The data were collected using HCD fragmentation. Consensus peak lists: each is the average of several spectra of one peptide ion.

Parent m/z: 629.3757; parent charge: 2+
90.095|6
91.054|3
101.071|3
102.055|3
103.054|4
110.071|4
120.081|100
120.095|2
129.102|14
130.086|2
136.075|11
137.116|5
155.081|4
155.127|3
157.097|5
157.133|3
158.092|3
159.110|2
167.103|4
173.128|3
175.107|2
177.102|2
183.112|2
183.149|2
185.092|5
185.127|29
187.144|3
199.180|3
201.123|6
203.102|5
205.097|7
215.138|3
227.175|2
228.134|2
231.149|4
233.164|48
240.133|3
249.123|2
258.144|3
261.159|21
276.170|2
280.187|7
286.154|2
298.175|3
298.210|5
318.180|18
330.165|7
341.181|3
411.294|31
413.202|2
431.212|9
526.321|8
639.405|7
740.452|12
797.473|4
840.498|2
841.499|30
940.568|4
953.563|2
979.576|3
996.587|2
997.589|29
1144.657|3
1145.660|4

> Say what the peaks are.
185.127 (y1+ +R[+10.0083]) | 298.210 (y2+ +I) | 411.294 (y3+ +I) | 526.321 (y4+ +D) | 639.405 (y5+ +L) | 740.452 (y6+ +T) | 841.499 (y7+ +T) | 940.568 (y8+ +V) | 997.589 (y9+ +G) | 1144.657 (y10+ +F) | 261.159 (b2+ +LF) | 318.180 (b3+ +G) | 979.576 (y9-H2O+) | 233.164 (a2+) | 129.102 (internal GV-CO) | 157.097 (internal GV) | 173.128 (internal VT-CO) | 175.107 (internal TT-CO) | 177.102 (internal FG-CO) | 183.112 (internal VT-H2O) | 185.092 (internal TT-H2O) | 187.144 (internal TL-CO) | 199.180 (internal II-CO) | 201.123 (internal VT) | 203.102 (internal TT) | 205.097 (internal FG) | 215.138 (internal TL) | 227.175 (internal II) | 240.133 (internal GVT-H2O) | 258.144 (internal GVT) | 330.165 (internal TLD) | 431.212 (internal TTLD) | 120.081 (immonium F) | 1145.660 (y10+ M+1)

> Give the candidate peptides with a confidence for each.
LFGVTTLDIIR[+10.0083]
Assignment confidence: firm
Alternatives: nothing close